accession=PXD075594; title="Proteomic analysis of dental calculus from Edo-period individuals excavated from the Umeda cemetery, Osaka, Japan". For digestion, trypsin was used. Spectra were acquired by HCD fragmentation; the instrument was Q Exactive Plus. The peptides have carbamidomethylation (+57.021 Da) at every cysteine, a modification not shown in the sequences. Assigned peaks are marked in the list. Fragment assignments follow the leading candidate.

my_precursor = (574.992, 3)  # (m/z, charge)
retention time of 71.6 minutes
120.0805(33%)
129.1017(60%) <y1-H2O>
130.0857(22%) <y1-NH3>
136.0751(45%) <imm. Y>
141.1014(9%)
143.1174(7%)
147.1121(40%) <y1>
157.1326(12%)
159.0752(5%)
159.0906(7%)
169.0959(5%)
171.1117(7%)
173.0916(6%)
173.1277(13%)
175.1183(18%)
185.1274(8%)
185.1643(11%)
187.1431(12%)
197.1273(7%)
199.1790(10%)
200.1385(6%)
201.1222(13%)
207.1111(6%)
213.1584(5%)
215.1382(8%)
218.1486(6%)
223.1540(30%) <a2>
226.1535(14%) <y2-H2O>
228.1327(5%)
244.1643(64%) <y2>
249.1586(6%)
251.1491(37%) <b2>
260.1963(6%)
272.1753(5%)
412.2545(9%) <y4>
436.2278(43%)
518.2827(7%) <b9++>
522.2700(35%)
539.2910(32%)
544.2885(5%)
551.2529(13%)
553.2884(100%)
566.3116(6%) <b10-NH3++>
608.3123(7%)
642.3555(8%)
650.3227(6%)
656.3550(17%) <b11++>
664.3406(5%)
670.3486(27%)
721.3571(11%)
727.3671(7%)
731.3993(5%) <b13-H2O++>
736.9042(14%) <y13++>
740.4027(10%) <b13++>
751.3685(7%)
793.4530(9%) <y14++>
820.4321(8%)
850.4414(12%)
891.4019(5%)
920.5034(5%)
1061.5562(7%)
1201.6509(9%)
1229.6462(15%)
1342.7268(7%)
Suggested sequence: HLTEQ(deam)GVRLLYPAPK
Estimated confidence: 0.65
Could also be: none in contention